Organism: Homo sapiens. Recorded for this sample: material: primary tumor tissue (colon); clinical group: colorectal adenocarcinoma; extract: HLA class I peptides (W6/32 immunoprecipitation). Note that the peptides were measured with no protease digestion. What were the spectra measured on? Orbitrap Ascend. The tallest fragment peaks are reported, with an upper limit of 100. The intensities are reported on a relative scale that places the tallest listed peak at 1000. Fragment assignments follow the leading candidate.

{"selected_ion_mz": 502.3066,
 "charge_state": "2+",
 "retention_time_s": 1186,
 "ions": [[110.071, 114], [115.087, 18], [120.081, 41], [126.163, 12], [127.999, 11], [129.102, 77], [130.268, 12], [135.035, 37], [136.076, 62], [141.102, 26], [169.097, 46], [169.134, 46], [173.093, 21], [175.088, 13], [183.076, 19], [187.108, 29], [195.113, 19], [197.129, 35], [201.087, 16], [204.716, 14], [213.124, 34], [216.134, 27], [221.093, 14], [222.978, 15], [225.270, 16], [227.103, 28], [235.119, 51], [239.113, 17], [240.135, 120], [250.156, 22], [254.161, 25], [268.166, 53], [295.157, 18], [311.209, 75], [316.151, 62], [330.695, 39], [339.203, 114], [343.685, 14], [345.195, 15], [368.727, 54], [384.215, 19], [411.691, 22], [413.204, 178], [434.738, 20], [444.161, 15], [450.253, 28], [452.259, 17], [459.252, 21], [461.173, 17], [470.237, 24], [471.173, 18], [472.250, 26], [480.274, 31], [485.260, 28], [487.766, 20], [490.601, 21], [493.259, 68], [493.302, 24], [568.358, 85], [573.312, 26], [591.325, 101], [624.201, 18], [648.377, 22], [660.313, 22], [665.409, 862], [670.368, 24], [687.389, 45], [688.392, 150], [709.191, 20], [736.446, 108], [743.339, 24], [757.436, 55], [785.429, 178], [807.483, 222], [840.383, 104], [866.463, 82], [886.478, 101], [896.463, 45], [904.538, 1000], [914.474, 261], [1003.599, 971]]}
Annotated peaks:
187.108 → y2
568.358 → y5
665.409 → y6
736.446 → y7
368.727 → y7^2+
807.483 → y8
904.538 → y9
197.129 → b2
268.166 → b3
339.203 → b4
169.097 → y2-18
648.377 → y6-17
250.156 → b3-18
169.134 → a2
311.209 → a4
493.302 → precursor-18^2+
1003.599 → precursor
195.113 → internal PP
240.135 → internal PAA
254.161 → internal RP
Best hit: VPAAPPKRPA
How sure: very strong, 99%
Formula: C46H78N14O11
Protein match: Microtubule-associated protein 4 (MAP4, P27816)
Residues: 748-757